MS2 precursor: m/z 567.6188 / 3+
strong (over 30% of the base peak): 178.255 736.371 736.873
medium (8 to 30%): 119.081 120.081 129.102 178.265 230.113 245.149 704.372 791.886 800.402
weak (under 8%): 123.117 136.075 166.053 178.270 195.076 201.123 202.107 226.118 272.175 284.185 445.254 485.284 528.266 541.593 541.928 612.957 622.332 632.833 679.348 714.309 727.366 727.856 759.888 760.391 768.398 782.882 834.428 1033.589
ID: TQNNFRLLFKGSEM[+15.9949], probability 90%
Formula: C74H117N21O23S; Mass error: -0.4 ppm; Share of listed intensity explained: 44%; Cleavages seen: 6 of 13; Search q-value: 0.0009; Protein match: Inter-alpha-trypsin inhibitor heavy chain H4 (ITIH4, Q14624); Organism: Homo sapiens; Order taken from the database: F5-L8, F9-E13
Ions assigned: F immonium at 120.081, y1 at 166.053, b2 at 230.113, y10²⁺ at 622.332, y11²⁺ at 679.348, y12-CH4SO²⁺ at 704.372, y6 at 714.309, y12-H2O²⁺ at 727.366, y12-NH3²⁺ at 727.856, y12²⁺ at 736.371, y12²⁺+i at 736.873, b13-NH3²⁺ at 759.888, b13-NH3²⁺+i at 760.391, b13²⁺ at 768.398, y13-NH3²⁺ at 791.886, y13²⁺ at 800.402

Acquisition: Sample species: Homo sapiens. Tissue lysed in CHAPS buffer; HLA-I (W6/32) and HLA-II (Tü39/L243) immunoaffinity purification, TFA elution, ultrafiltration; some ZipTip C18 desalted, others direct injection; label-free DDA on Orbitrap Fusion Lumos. Sample details: material: brain tumor tissue; clinical group: medulloblastoma; extract: HLA class II immunoprecipitation (Tü39 and L243). Proteolytic digestion was not part of the sample preparation. The spectra come from Orbitrap Fusion Lumos, and fragmentation was by HCD.